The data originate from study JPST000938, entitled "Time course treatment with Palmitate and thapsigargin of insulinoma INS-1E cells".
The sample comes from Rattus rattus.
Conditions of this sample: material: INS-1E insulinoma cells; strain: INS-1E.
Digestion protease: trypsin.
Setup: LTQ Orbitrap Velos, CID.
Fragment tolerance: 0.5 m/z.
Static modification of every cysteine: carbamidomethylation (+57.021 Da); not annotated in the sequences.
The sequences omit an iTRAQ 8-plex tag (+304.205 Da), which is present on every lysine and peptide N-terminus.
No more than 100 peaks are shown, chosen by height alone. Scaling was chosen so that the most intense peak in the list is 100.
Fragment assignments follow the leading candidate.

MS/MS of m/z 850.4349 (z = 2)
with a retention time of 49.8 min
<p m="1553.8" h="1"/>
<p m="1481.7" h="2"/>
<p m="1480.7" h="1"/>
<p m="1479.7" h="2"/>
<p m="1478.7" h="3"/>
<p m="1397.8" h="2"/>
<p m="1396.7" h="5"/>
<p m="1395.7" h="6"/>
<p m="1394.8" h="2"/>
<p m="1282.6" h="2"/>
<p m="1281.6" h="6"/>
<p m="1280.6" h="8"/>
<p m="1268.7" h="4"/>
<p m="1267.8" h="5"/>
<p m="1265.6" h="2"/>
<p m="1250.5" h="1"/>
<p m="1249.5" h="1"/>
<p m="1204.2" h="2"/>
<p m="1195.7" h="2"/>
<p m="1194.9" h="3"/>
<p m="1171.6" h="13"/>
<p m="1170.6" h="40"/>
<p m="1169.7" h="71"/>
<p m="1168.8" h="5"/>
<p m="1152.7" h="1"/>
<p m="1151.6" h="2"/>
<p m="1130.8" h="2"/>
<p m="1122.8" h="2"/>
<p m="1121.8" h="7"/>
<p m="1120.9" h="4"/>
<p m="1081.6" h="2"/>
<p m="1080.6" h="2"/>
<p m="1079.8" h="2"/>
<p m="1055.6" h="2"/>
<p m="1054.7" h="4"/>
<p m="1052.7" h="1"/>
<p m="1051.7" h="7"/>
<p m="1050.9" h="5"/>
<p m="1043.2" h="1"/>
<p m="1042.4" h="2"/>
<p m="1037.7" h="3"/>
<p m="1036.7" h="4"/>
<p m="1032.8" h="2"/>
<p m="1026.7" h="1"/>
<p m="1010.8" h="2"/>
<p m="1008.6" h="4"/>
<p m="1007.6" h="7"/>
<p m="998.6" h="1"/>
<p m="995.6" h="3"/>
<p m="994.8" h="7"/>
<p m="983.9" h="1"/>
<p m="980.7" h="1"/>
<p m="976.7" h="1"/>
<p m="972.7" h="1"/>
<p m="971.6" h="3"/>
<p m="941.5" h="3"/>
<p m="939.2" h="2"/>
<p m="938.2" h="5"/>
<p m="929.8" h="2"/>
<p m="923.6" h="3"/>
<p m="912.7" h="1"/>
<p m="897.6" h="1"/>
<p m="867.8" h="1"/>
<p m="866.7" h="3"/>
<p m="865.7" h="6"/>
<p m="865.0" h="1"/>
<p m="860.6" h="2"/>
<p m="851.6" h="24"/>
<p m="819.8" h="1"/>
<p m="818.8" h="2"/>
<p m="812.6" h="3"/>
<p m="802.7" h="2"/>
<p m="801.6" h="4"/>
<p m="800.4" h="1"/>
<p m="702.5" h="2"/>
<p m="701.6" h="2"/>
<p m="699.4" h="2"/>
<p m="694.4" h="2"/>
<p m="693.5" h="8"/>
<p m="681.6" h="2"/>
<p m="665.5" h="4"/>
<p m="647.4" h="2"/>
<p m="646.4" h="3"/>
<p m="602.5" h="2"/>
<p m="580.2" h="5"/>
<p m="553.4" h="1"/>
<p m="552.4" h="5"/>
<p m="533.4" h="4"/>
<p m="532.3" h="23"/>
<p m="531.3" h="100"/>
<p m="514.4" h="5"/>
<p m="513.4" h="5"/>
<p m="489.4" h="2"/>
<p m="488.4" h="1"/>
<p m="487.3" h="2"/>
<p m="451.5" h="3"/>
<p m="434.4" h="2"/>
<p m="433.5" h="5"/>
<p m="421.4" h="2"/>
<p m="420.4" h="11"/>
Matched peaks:
m/z 531.3: y5+
m/z 1169.7: b7+
m/z 1170.6: b7+ M+1
m/z 532.3: y5+ M+1
m/z 420.4: b1+
m/z 693.5: b3+
m/z 1280.6: y11+
m/z 1007.6: y9+
m/z 1281.6: y11+ M+1
m/z 513.4: y5-H2O+
m/z 580.2: b2+
m/z 1054.7: b6+
m/z 665.5: a3+
m/z 1036.7: b6-H2O+
m/z 1008.6: y9+ M+1
m/z 812.6: a4+
m/z 923.6: b5-H2O+
m/z 941.5: b5+
m/z 1037.7: b6-H2O+ M+1
m/z 646.4: y6+
m/z 860.6: y8+
m/z 694.4: b3+ M+1
m/z 1151.6: b7-H2O+
m/z 421.4: b1+ M+1
m/z 1055.6: b6+ M+1
m/z 1152.7: b7-H2O+ M+1
Proposed peptide: DCIFTIDPSTAR [near certain]
Modified residues: only the fixed ones
Calculated monoisotopic mass: 1698.8554 Da
Intensity explained: 59%
Cleavages seen: 7 of 11